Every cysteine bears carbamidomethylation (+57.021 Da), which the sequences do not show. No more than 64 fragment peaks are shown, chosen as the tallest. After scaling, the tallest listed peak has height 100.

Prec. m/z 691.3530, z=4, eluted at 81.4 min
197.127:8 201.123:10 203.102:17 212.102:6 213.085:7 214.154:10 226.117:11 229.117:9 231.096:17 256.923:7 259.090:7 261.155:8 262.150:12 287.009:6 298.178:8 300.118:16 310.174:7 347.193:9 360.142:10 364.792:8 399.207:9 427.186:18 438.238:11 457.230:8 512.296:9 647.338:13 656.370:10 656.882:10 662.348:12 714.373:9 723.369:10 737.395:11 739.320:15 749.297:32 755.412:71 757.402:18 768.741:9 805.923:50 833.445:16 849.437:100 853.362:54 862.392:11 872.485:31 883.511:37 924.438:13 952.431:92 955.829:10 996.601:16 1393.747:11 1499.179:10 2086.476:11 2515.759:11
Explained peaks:
262.150,y_2 +SR
399.207,y_3 +H
512.296,y_4 +L
755.412,y_7 +GSV
883.511,y_8 +K
996.601,y_9 +I
656.370,y_12++ +LSD
757.402,y_14++ +SD
805.923,y_15++ +P
849.437,y_16++ +S
231.096,b_2 +TE
360.142,b_3 +E
739.320,b_6 +IHE
853.362,b_7 +N
427.186,b_7++
952.431,b_8 +V
737.395,y_7-H2O
213.085,b_2-H2O
203.102,a_2
924.438,a_8
201.123,int. IS
229.117,int. DL
259.090,int. EE
300.118,int. PSD
Likeliest peptide: TEEIHENVISPSDLSDIKGSVLHSR
ID confidence: almost certain
Also possible: nothing close
Modified residues: none | Chemical formula: C117H192N34O43 | Precursor mass error: -1.9 ppm | Bond coverage: 15 of 24 | Order taken from the database: T1-E2, I4-E6, S12-D13, L14-D16, G19-V21, S24-R25

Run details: Species of origin: Homo sapiens. Recorded for this sample: material: cultured cells; fraction: HILIC fraction 13. The sample was digested using trypsin. The fragmentation method was HCD.